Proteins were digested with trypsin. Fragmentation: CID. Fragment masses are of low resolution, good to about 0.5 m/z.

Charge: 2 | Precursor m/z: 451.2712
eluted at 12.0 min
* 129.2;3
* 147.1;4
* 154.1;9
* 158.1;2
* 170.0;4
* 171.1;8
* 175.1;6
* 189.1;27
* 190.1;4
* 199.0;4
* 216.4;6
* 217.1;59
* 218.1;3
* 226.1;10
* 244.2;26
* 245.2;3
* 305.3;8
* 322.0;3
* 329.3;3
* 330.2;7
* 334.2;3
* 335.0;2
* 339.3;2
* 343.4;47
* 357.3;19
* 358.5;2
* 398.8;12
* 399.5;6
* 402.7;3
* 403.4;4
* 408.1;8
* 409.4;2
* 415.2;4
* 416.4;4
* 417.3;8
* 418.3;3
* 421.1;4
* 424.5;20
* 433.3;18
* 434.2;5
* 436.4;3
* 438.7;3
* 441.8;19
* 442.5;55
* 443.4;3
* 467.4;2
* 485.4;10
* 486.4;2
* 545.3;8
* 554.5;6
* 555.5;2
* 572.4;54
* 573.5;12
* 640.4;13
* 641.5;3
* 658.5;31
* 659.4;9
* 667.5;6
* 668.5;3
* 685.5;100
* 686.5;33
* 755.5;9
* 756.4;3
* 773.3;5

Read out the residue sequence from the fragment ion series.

The neutral mass of the precursor (m/z 451.2712, 2+) is 900.528 Da.

From a start of water plus a proton (19.018), the y ions read from the C-terminal end:
y1 147.1: +128.1 = K/Q
y2 244.2: +97.1 = P
y3 357.3: +113.1 = L/I
y4 485.4: +128.1 = K/Q
y5 572.4: +87.0 = S
y6 685.5: +113.1 = L/I
Gap from the last y ion to MH+: 216.0 = possibly C + L/I, or D + T, or E + S (order not shown)

Take a proton (1.007) as the start and read the b series from the N-terminus:
b2 217.1: +216.1 = possibly C + L/I, or D + T, or E + S (order not shown)
b3 330.2: +113.1 = L/I
b4 417.3: +87.1 = S
b5 545.3: +128.0 = K/Q
b6 658.5: +113.2 = L/I
b7 755.5: +97.0 = P
What remains between the final b ion and the whole peptide (MH+, less water)? 128.0 = K/Q

So far the sequence reads [216.1]LS(K/Q)LP(K/Q), with masses in place of the unread parts. Leu and Ile weigh the same, so both are written L.

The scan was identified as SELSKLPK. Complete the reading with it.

Gap 216.1 -> SE (216.075)
Its calculated mass is 900.528 Da, and the precursor gives 900.528.

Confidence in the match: confident
Assigned peaks:
* 129.2 = y(1)-18
* 147.1 = y(1)
* 189.1 = a(2)
* 199.0 = b(2)-18
* 217.1 = b(2)
* 226.1 = y(2)-18
* 244.2 = y(2)
* 330.2 = b(3)
* 339.3 = y(3)-18
* 343.4 = y(6)(2+)
* 357.3 = y(3)
* 358.5 = y(3) isotope
* 398.8 = y(7)-18(2+)
* 408.1 = y(7)(2+)
* 417.3 = b(4)
* 418.3 = b(4) isotope
* 442.5 = precursor-18(2+)
* 467.4 = y(4)-18
* 485.4 = y(4)
* 486.4 = y(4) isotope
* 545.3 = b(5)
* 554.5 = y(5)-18
* 572.4 = y(5)
* 573.5 = y(5) isotope
* 640.4 = b(6)-18
* 658.5 = b(6)
* 659.4 = b(6) isotope
* 667.5 = y(6)-18
* 685.5 = y(6)
* 686.5 = y(6) isotope
* 755.5 = b(7)
* 756.4 = b(7) isotope